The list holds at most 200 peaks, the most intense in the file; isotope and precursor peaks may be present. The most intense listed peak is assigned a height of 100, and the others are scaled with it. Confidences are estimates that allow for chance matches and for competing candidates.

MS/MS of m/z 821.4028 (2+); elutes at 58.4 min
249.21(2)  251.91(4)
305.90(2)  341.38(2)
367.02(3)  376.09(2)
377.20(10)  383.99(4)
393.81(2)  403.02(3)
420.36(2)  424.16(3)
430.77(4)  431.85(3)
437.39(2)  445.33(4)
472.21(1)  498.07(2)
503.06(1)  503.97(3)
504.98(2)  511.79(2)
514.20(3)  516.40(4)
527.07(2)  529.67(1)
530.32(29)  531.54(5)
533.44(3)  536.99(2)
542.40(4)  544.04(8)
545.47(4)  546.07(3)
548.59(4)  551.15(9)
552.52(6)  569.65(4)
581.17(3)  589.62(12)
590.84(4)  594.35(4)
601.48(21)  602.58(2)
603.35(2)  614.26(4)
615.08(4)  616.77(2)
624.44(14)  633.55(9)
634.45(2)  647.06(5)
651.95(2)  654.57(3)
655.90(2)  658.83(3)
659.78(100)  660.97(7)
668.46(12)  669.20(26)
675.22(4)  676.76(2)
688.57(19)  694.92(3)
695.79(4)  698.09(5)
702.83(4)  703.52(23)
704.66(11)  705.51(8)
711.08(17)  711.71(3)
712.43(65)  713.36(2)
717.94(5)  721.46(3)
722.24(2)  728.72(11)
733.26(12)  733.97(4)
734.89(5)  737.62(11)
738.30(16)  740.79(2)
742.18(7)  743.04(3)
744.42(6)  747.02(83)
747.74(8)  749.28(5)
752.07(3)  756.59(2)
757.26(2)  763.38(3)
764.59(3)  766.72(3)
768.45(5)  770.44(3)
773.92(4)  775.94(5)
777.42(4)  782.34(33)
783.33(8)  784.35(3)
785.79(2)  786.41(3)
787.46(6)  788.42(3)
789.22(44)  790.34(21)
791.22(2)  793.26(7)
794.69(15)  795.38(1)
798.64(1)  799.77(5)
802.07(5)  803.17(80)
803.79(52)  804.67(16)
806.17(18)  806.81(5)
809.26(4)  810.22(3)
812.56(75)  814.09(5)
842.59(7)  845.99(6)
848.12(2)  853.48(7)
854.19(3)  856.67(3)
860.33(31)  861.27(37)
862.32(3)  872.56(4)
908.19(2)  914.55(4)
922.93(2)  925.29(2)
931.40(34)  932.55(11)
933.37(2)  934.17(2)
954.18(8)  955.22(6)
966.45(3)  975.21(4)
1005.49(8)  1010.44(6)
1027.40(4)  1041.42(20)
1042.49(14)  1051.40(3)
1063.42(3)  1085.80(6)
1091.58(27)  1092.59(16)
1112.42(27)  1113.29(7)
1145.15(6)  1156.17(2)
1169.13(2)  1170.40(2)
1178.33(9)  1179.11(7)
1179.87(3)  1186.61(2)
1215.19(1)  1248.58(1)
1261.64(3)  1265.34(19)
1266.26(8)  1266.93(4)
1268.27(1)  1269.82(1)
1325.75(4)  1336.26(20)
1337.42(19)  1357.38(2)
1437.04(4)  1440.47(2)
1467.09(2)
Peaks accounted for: 377.20 = y4, 530.32 = b3, 551.15 = y6, 601.48 = b4, 602.58 = b4 iso1, 688.57 = b5, 711.08 = y7, 782.34 = y8, 783.33 = y8 iso1, 789.22 = b6, 790.34 = b6 iso1, 812.56 = precursor-H2O++, 860.33 = b7, 931.40 = b8, 932.55 = b8 iso1, 954.18 = y10, 955.22 = y10 iso1, 1041.42 = y11, 1042.49 = y11 iso1, 1091.58 = b9, 1092.59 = b9 iso1, 1112.42 = y12, 1113.29 = y12 iso1, 1178.33 = b10, 1265.34 = b11, 1266.26 = b11 iso1
Best match: [TMT6plex]-SNVASTAAC[Carbamidomethyl]SSASSL, confident, 99%
Calculated monoisotopic mass: 1640.7879 Da
Mass error: +1.9 ppm
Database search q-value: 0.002
Organism: Mus musculus

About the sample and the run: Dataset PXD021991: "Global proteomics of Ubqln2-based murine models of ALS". The study covers Homo sapiens and Mus musculus. Sample conditions: material: hippocampus; tmt channels: Ubqln2 knockout and wild type littermates mixed; method: TMT10-plex SPS-MS3, Orbitrap Fusion; fraction: 10. The protein sample was treated with trypsin for digestion. The fragments were produced by CID. Fragment tolerance: 0.5 m/z.